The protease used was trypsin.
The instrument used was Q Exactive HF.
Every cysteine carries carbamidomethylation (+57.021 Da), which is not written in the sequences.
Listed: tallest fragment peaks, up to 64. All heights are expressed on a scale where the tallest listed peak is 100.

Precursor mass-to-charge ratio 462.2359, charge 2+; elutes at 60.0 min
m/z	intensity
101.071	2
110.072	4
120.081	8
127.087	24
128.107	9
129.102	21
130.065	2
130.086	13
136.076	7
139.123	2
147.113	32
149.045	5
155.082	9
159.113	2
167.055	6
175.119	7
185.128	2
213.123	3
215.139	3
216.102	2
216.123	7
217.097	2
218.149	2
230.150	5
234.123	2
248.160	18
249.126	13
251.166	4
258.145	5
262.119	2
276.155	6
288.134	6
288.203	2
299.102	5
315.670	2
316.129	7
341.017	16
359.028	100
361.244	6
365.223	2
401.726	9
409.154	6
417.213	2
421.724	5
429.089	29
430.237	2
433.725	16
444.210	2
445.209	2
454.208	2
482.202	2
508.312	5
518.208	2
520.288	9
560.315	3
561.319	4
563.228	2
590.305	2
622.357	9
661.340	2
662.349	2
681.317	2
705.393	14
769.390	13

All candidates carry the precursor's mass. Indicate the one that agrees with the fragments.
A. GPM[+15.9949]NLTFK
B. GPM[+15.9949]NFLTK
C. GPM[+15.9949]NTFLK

Answer: B, GPM[+15.9949]NFLTK. b and y ions with a match: 6 for A, 9 for B and 6 for C.

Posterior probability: 99%
Fragment assignments: y1 = 147.113 | y2 = 248.160 | y3 = 361.244 | y4 = 508.312 | y5 = 622.357 | y6 = 769.390 | y7 2+ = 433.725 | b2 = 155.082 | b5 = 563.228 | y1-H2O = 129.102 | y1-NH3 = 130.086 | y2-H2O = 230.150 | y6-CH4SO = 705.393 | y7-CH4SO 2+ = 401.726 | a2 = 127.087 | prec-CH4SO 2+ = 430.237 | M[+15.9949]NF internal = 409.154 | imm. F = 120.081